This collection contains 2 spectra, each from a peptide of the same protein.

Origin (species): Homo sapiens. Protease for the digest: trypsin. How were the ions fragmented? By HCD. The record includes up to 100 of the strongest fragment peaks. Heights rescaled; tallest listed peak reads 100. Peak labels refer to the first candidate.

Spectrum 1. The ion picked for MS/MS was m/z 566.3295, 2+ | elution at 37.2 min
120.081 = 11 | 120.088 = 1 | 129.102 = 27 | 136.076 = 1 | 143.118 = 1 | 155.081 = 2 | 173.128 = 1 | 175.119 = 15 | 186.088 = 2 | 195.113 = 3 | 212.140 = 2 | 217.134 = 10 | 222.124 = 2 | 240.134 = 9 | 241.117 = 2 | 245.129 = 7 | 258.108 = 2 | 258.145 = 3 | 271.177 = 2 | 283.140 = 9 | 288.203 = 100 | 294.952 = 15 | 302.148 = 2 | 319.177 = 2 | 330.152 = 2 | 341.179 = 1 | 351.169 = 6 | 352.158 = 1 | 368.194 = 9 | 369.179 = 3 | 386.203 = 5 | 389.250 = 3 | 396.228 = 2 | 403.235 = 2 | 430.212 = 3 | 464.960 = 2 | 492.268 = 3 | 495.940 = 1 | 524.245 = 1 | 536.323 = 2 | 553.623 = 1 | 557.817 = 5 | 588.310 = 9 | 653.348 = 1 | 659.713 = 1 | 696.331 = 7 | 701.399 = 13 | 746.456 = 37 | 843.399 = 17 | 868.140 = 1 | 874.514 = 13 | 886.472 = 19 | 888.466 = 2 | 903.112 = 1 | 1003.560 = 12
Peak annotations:
175.12 y1
288.20 y2
389.25 y3
536.32 y4
746.46 y6
874.51 y7
1003.56 y8
258.15 b2
386.20 b3
271.18 y2-17
240.13 b2-18
241.12 b2-17
368.19 b3-18
369.18 b3-17
557.82 prec-17(2+)
258.11 internal EQ
120.08 imm. F
Rank 1: KEQPLFTLR, almost certain

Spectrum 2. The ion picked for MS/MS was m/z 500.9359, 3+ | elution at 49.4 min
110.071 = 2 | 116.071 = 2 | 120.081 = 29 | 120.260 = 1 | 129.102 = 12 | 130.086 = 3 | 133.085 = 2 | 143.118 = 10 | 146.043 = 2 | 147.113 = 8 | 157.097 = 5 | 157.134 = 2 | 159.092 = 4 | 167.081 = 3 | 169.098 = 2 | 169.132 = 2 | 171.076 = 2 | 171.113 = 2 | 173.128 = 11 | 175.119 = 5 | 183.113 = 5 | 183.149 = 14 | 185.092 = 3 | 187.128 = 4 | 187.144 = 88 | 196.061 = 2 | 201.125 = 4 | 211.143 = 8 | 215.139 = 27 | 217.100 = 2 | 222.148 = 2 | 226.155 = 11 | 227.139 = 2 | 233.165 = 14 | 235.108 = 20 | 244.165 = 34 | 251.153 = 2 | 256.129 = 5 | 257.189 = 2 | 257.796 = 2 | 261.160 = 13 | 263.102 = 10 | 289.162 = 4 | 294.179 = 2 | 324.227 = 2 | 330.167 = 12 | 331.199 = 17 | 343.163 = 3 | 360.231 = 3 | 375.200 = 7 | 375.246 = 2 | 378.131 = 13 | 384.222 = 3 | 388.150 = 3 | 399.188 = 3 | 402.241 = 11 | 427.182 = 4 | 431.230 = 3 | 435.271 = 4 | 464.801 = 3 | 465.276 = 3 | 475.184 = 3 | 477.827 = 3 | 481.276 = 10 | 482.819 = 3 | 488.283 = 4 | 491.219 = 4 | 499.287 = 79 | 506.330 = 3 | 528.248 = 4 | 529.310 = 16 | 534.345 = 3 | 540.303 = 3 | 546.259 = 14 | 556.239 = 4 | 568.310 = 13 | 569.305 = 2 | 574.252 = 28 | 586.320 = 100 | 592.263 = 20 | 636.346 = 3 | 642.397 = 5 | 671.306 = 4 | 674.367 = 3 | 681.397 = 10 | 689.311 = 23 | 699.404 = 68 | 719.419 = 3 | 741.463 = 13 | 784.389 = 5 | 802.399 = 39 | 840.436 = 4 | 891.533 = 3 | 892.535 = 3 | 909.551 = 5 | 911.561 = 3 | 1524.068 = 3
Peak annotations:
147.11 y1
244.17 y2
331.20 y3
499.29 y5
586.32 y6
699.40 y7
215.14 b2
330.17 b3
592.26 b5
689.31 b6
802.40 b7
129.10 y1-18
130.09 y1-17
226.16 y2-18
227.14 y2-17
157.10 y3-18(2+)
384.22 y4-18
481.28 y5-18
568.31 y6-18
681.40 y7-18
891.53 y9-18
574.25 b5-18
671.31 b6-18
784.39 b7-18
187.14 a2
167.08 internal SP-18
169.10 internal PA
173.13 internal LS-28
183.11 internal LS-18
183.15 internal PL-28
185.09 internal SP
201.13 internal LS
211.14 internal PL
235.11 internal DF-28
256.13 internal SPA
263.10 internal DF
324.23 internal PLL
343.16 internal SPAS
378.13 internal DFD
475.18 internal DFDP
120.08 imm. F
892.54 y9-18 13C
Rank 1: TLDFDPLLSPASPK, almost certain

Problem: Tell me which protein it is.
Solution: Akirin-2 (AKIRIN2, Q53H80).

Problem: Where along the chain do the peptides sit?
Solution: TLDFDPLLSPASPK (10-23), KEQPLFTLR (138-146).

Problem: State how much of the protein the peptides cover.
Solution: 11%, that is 23 of 203 residues.